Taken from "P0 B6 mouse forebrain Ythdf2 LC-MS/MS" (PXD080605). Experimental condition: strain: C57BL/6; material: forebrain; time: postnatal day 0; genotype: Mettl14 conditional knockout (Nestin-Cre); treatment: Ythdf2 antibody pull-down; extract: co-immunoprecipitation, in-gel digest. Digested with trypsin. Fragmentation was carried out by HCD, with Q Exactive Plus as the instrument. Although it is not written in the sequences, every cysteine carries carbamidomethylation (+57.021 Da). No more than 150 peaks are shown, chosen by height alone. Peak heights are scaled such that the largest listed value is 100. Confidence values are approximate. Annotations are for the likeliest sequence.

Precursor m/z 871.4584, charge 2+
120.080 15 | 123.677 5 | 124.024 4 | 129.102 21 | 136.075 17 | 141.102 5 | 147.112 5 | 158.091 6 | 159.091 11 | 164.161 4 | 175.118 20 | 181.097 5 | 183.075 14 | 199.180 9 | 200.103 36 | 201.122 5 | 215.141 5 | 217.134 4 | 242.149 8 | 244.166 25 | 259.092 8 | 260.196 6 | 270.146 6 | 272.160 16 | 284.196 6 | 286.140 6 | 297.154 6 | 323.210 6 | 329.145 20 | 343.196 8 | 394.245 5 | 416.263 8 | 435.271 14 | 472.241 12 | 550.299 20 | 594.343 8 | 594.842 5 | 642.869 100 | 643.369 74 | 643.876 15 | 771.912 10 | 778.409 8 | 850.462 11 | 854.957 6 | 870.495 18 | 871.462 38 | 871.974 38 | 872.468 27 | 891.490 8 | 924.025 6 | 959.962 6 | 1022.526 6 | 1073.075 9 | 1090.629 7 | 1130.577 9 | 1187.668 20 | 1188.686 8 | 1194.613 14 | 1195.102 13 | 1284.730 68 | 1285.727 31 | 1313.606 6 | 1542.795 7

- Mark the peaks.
  175.118	y(1) +R
435.271	y(3) +LF
550.299	y(4) +D
778.409	y(6) +LD
891.490	y(7) +L
1090.629	y(9) +AK
1187.668	y(10) +P
594.343	y(10)^2
1284.730	y(11) +P
642.869	y(11)^2
771.912	y(13)^2 +EE
200.103	b(2) +AQ
329.145	b(3) +E
158.091	y(1)-NH3
183.075	b(2)-NH3
871.462	prec^2
259.092	int(EE)
394.245	int(PPAK)
120.080	immonium F
594.842	y(10)^2 iso1
643.369	y(11)^2 iso1
643.876	y(11)^2 iso2
1285.727	y(11) iso1

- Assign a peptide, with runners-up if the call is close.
  AQEEPPAKLLDDLFR, confident

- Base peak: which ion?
  The m/z 642.869 peak is y(11)^2, meaning the last 11 residues (PPAKLLDDLFR), charge 2+.

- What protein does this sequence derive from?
  Apoptotic chromatin condensation inducer in the nucleus (Acin1, Q9JIX8), residues 1201 to 1215.

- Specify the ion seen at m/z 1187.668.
  m/z 1187.668 is assigned as y(10), that is, the last 10 residues (PAKLLDDLFR), charge 1+.